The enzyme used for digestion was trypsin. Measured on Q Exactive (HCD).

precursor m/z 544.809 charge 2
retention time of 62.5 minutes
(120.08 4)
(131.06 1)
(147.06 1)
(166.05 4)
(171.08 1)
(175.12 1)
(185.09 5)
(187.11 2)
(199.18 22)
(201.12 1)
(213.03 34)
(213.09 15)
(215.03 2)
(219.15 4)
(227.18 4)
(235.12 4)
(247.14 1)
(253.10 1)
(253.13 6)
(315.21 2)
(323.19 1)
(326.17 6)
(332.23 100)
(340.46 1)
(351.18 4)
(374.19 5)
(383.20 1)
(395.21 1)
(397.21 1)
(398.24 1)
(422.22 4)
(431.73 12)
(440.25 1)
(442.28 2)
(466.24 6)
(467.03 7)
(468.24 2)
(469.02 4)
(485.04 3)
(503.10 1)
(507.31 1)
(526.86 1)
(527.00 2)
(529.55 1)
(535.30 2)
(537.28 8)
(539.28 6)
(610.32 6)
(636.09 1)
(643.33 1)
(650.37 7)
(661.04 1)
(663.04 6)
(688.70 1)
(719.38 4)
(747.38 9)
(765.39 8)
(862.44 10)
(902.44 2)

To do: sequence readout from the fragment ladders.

With m/z 544.809 and charge 2+, the precursor has a neutral mass of 1087.603 Da.

y series | from C-terminus | start H2O + H+ (19.018):
y2 253.13: +234.11 = a gap (could be A + Y, or F + S, or H + P, in either order)
y4 395.21: +142.08 = a gap consistent with A + A
y5 466.24: +71.03 = A
y6 537.28: +71.04 = A
y7 650.37: +113.09 = L/I
y8 765.39: +115.02 = D
y9 862.44: +97.05 = P
Between the last y ion and the whole peptide (MH+): 226.17 = a gap consistent with L/I + L/I

So far the sequence reads <gap 226.17>PDLAA<gap 142.08><gap 234.11>, with masses in place of the unread parts. L is written for L/I.

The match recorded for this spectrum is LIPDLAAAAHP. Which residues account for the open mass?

LI accounts for the 226.17 gap (calc. 226.168).
AA accounts for the 142.08 gap (calc. 142.074).
HP accounts for the 234.11 gap (calc. 234.112).
Total: 1087.603 Da calculated, 1087.603 Da from the precursor.

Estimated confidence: 0.99
Peak assignments:
| m/z | ion |
|---|---|
| 199.18 | a2 |
| 227.18 | b2 |
| 235.12 | y2-H2O |
| 253.13 | y2 |
| 326.17 | int(IPD) |
| 351.18 | int(AAAH) |
| 374.19 | y8-H2O^2+ |
| 383.20 | y8^2+ |
| 395.21 | y4 |
| 397.21 | int(PDLA) |
| 431.73 | y9^2+ |
| 466.24 | y5 |
| 468.24 | int(PDLAA) |
| 537.28 | y6 |
| 539.28 | int(PDLAAA) |
| 650.37 | y7 |
| 747.38 | y8-H2O |
| 765.39 | y8 |
| 862.44 | y9 |